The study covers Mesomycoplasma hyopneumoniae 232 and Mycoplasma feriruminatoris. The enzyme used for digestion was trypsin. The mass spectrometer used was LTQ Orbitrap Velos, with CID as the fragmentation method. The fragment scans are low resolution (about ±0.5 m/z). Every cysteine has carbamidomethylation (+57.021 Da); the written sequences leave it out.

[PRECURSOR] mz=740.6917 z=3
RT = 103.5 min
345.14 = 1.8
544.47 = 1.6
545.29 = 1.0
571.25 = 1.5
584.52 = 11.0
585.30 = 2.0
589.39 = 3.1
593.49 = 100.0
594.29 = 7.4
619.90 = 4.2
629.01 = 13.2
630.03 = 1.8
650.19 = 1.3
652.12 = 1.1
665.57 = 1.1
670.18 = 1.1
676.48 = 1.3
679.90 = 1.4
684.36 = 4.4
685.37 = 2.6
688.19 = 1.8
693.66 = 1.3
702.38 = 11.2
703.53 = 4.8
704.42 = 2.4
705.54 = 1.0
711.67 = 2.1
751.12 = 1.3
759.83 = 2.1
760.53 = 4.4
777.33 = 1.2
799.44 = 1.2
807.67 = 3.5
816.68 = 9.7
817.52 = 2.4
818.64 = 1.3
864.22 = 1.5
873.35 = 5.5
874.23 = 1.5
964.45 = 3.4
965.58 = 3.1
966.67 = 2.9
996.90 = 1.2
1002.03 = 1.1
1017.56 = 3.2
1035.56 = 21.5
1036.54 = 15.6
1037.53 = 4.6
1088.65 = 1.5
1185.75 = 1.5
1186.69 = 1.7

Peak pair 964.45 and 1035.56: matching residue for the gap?
The interval measures 71.11 and matches alanine (A), residue mass 71.04.

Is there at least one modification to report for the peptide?
No, none to report.

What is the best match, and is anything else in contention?
1) GTMWILDFAPPTDSSQQPTK, probability 99%

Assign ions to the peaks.
y11-H2O 2+ or y5-NH3 584.52, b5 589.39, y11 2+ 593.49, y12-H2O 2+ 619.90, y12 2+ 629.01, b6-H2O 684.36, b6 or y13 2+ 702.38, y14 2+ 759.83, y15-H2O 2+ 807.67, y15 2+ 816.68, b8 964.45, b9-H2O 1017.56, b9 1035.56, b9 isotope 1036.54

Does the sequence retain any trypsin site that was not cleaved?
None.